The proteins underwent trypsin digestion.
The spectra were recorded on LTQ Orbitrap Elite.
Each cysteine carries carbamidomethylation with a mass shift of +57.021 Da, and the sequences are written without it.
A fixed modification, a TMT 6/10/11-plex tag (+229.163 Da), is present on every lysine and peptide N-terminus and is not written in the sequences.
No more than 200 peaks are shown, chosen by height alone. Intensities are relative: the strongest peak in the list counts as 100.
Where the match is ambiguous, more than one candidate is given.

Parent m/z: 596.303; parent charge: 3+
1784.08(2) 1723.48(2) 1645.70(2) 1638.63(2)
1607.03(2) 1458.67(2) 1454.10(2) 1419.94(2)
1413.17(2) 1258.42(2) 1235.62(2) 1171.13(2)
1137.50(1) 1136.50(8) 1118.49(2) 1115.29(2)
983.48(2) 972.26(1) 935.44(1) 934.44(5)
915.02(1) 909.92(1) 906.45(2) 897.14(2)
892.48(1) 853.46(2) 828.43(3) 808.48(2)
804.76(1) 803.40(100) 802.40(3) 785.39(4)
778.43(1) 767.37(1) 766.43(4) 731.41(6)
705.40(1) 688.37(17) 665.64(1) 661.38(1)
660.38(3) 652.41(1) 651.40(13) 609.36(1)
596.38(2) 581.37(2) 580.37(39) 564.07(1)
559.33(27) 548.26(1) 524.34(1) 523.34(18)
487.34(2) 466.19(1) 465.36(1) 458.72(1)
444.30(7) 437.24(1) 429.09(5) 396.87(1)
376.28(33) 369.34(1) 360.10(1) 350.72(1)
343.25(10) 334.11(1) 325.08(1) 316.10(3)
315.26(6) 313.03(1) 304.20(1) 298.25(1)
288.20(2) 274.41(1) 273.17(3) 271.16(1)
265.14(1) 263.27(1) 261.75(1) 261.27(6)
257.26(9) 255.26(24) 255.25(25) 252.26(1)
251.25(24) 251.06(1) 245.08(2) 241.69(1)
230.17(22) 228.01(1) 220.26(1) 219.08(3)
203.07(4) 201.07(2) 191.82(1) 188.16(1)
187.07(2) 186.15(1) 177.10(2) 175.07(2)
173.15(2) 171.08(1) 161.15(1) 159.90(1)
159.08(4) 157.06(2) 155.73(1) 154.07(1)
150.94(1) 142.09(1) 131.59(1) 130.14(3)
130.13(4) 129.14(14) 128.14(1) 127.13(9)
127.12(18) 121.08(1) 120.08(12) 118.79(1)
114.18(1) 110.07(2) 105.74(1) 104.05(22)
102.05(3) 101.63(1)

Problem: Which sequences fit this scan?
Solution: LTDEDMSDAGFK
P(correct): 99%

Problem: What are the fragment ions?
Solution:
376.28 → y1
523.34 → y2
580.37 → y3
651.40 → y4
766.43 → y5
853.46 → y6
343.25 → b1
444.30 → b2
559.33 → b3
688.37 → b4
803.40 → b5
934.44 → b6
1136.50 → b8
785.39 → b5-H2O
1118.49 → b8-H2O
315.26 → a1
660.38 → a4
906.45 → a6
159.08 → internal DA-CO
175.07 → internal SD-CO
187.07 → internal DA
201.07 → internal MS-H2O
203.07 → internal SD
219.08 → internal MS
245.08 → internal DE
316.10 → internal DMS-H2O
334.11 → internal DMS
360.10 → internal DED
102.05 → immonium E
104.05 → immonium M
120.08 → immonium F
230.17 → whole tag
127.12 → reporter
127.13 → reporter
128.14 → reporter
129.14 → reporter
130.13 → reporter
130.14 → reporter
121.08 → immonium F isotope
524.34 → y2 isotope
581.37 → y3 isotope
652.41 → y4 isotope
661.38 → a4 isotope
935.44 → b6 isotope
1137.50 → b8 isotope

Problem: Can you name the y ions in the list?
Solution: y1, y2, y3, y4, y5 and y6.

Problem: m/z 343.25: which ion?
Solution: The ion b1 gives the peak at m/z 343.25; it corresponds to the first residue (L), charge 1+.